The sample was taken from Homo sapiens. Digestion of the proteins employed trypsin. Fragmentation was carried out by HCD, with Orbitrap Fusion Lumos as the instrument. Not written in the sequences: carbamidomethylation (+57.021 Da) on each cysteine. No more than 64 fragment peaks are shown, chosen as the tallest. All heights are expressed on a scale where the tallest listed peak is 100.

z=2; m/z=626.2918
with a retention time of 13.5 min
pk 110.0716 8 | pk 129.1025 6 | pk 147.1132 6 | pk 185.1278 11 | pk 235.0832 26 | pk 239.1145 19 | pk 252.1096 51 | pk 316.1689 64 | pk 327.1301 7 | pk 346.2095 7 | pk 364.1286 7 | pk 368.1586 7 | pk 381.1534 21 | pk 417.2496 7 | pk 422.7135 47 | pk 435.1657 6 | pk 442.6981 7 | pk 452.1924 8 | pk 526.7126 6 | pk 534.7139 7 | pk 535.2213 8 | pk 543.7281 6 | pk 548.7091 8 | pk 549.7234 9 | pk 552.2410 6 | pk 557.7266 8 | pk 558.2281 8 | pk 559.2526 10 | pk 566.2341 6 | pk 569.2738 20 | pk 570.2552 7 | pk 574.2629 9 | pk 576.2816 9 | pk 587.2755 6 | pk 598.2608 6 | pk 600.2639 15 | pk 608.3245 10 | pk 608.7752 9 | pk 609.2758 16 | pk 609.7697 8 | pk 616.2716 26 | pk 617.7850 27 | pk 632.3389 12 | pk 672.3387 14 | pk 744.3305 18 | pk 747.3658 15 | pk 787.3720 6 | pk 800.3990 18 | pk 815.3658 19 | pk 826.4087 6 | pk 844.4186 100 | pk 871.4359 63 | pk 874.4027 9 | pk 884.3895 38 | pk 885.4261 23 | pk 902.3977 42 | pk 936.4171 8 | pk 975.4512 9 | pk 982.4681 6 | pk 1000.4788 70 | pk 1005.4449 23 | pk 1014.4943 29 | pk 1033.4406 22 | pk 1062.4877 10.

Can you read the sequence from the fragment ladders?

Precursor: m/z 626.2918; charge: 2+; neutral mass: 1250.569 Da.

Starting from water plus a proton (19.018), the y series reads from the C-terminus:
y1 185.1278: +166.1100 = R(+10.01)
y2 316.1689: +131.0411 = M
y4 559.2526: +243.0837 = possibly D + Q, or E + N, or G + W (order not shown)
y5 672.3387: +113.0861 = L/I
y6 800.3990: +128.0603 = Q
y7 871.4359: +71.0369 = A
y8 1000.4788: +129.0429 = E
MH+ minus the last y ion: 251.10 = possibly H + N (order not shown)

b-ion ladder, read starting at the N-terminus, from a single proton (1.007):
b2 252.1096: +251.1023 = possibly H + N (order not shown)
b3 381.1534: +129.0438 = E
b4 452.1924: +71.0390 = A
b? 936.4171: +484.2247 = residues not identified by this step
Subtract the last b ion from the whole peptide (MH+, less water): 297.15 = residues not identified by this step

Partial sequence: [251.1023]EAQL[243.0837]MR[+10.0083]. Mass does not tell L from I, so L stands for either.

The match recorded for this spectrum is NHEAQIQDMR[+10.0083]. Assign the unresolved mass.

Gap 251.1023 -> NH (251.102)
Gap 243.0837 -> QD (243.086)
Peptide mass: 1250.570 Da (calculated).

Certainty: 0.99
Peak identities:
imm H 110.0716
y1 185.1278
b2-NH3 235.0832
b2 252.1096
y2 316.1689
b3-NH3 364.1286
b3 381.1534
b4-NH3 435.1657
b4 452.1924
y4 559.2526
y9++ 569.2738
p-NH3++ 617.7850
y5 672.3387
y6 800.3990
y7 871.4359
b8 936.4171
y8-H2O 982.4681
y8 1000.4788